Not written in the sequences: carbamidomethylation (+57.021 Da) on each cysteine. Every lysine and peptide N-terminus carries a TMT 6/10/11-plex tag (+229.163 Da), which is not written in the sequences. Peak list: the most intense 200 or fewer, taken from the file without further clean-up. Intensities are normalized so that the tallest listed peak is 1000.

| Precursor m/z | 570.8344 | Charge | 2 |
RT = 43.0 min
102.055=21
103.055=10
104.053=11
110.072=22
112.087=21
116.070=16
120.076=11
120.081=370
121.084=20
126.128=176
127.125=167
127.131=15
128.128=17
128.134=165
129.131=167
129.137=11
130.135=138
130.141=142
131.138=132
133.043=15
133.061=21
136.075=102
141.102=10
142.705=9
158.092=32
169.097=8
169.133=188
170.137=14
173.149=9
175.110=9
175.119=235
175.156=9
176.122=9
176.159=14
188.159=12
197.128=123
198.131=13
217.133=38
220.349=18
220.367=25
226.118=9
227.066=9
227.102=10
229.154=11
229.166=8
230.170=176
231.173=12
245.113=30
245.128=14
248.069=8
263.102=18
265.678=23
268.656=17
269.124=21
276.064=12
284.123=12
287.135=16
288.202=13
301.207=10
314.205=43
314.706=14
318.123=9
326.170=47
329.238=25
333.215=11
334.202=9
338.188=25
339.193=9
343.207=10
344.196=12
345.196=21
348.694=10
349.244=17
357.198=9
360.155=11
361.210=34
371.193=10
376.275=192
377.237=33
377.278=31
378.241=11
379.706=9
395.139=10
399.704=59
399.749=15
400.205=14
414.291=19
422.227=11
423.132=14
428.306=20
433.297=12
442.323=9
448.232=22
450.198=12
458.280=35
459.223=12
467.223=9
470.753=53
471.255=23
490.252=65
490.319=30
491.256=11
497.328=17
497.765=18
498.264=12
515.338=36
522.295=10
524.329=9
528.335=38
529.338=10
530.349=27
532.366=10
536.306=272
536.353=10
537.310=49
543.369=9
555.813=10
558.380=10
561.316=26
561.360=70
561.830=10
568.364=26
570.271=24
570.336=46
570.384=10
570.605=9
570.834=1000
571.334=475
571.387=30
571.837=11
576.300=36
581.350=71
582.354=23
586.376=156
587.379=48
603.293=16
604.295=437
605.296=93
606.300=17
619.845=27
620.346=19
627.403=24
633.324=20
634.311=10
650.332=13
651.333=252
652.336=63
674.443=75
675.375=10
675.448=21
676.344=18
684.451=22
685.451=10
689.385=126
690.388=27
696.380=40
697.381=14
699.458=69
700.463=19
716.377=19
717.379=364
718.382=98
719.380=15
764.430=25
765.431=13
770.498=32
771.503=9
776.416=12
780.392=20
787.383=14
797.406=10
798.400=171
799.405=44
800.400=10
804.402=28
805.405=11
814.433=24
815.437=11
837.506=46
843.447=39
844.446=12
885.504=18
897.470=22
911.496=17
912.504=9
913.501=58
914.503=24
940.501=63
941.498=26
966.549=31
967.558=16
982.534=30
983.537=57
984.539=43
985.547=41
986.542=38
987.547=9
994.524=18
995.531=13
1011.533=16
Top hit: FLALYER 98%
PTMs: only the fixed ones | Formula: C52[13C]4H86N11[15N]O13 | Monoisotopic mass: 1139.6542 Da | Mass error: +0.1 ppm | Share of listed intensity explained: 42% | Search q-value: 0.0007 | Protein: Adenine phosphoribosyltransferase (DQK91_09160, A0A6P1ZHH6) | Observed mass: 1139.654 Da | Order taken from the database: none
Assigned peaks: 570.834 = prec^2; 571.334 = prec^2 isotope; 120.081 = immonium F; 175.119 = y1; 126.128 = reporter; 230.170 = intact tag; 127.125 = reporter; 129.131 = reporter; 128.134 = reporter; 130.141 = reporter; 130.135 = reporter; 131.138 = reporter; 136.075 = immonium Y; 674.443 = b4; 561.360 = b3; 837.506 = b5; 377.237 = b1; 158.092 = y1-NH3; 966.549 = b6; 490.319 = b2; 764.430 = y6; 102.055 = immonium E; 675.448 = b4 isotope; 112.087 = immonium R-NH3; 121.084 = immonium F isotope; 349.244 = a1; 128.128 = reporter; 967.558 = b6 isotope; 287.135 = y2-NH3; 127.131 = reporter; 765.431 = y6 isotope; 231.173 = intact tag isotope; 450.198 = y3-NH3; 129.137 = reporter; 571.837 = prec^2 2nd isotope; 378.241 = b1 isotope; 561.830 = prec-H2O^2; 467.223 = y3; 176.122 = y1 isotope
Likely also present: VVSAIAPFDGHVLR (3+, m/z 570.67): 288.202 = y2; 428.306 = b2; 515.338 = b3; 524.329 = y4; 581.350 = y5; 586.376 = b4; 696.380 = y6; 699.458 = b5; 770.498 = b6; 843.447 = y7; 940.501 = y8; 1011.533 = y9

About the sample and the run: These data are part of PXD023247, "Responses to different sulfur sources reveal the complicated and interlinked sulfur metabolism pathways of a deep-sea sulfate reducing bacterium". The sample comes from Oceanidesulfovibrio marinus. Sample conditions: run type: fraction series; strain: CS1; material: cells. Protein cleavage by trypsin. Peptides were fragmented with HCD and the spectra were recorded on Q Exactive Plus.